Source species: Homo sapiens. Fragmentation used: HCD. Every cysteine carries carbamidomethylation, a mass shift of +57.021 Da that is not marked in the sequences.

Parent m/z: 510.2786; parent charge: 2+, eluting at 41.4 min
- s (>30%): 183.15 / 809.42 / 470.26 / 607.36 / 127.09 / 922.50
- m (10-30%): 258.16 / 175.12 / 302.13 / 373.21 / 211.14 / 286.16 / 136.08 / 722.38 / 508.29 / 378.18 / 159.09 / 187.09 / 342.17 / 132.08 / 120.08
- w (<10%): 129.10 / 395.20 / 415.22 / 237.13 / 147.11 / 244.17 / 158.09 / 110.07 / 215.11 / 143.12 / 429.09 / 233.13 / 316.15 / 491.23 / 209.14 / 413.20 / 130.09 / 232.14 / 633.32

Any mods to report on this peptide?
No, none.

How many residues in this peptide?
9 amino acid residues.

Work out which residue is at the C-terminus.
R, that is, arginine.

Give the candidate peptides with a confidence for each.
PLSDVLYGR, very strong, 99%

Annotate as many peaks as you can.
136.08 is Imm-Y, 158.09 is y1-NH3, 175.12 is y1, 183.15 is a2, 211.14 is b2, 215.11 is y2-NH3, 232.14 is y2, 302.13 is int SDV, 316.15 is int LSD, 378.18 is y3-NH3, 395.20 is y3, 413.20 is b4, 415.22 is int LSDV, 508.29 is y4, 607.36 is y5, 722.38 is y6, 809.42 is y7, 922.50 is y8

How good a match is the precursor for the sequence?
Expected m/z 510.2796; deviation -2.1 ppm.

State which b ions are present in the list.
b2 and b4.

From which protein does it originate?
ADP-ribosyl cyclase/cyclic ADP-ribose hydrolase 2 (BST1, Q10588), residues 128 to 136.

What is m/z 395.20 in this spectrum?
At m/z 395.20 the ion is y3, which denotes the last 3 residues (YGR), charge 1+.